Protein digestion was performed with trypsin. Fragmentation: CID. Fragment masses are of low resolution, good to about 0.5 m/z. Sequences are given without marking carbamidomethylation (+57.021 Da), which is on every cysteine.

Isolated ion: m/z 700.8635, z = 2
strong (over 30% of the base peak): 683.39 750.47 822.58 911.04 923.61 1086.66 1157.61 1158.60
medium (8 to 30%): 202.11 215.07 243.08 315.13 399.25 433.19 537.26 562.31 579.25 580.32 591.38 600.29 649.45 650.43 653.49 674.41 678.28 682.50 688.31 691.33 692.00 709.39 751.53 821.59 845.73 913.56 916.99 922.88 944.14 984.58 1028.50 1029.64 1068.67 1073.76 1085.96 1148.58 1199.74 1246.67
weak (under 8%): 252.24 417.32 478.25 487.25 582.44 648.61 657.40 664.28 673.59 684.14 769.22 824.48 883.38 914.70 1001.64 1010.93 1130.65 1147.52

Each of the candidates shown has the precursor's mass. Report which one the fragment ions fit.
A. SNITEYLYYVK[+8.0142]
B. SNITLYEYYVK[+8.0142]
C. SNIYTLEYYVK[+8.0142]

C; SNIYTLEYYVK[+8.0142]. Match counts for b and y ions: 12 for A, 14 for B and 18 for C.

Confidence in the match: 0.99
Peak annotations:
b(2)+: 202.11
b(3)+: 315.13
y(3)-H2O+: 399.25
y(3)+: 417.32
b(4)+: 478.25
b(5)-NH3+ or y(4)-H2O+: 562.31
b(5)+: 579.25
y(4)+: 580.32
y(10)-H2O++: 648.61
y(10)++: 657.40
b(6)-H2O+: 674.41
p-H2O++: 692.00
y(5)+: 709.39
b(7)+: 821.59
y(6)+: 822.58
y(7)+: 923.61
b(8)+: 984.58
y(8)-H2O+: 1068.67
y(8)+: 1086.66
b(9)-NH3+: 1130.65
b(9)+: 1147.52
y(9)+: 1199.74
b(10)+: 1246.67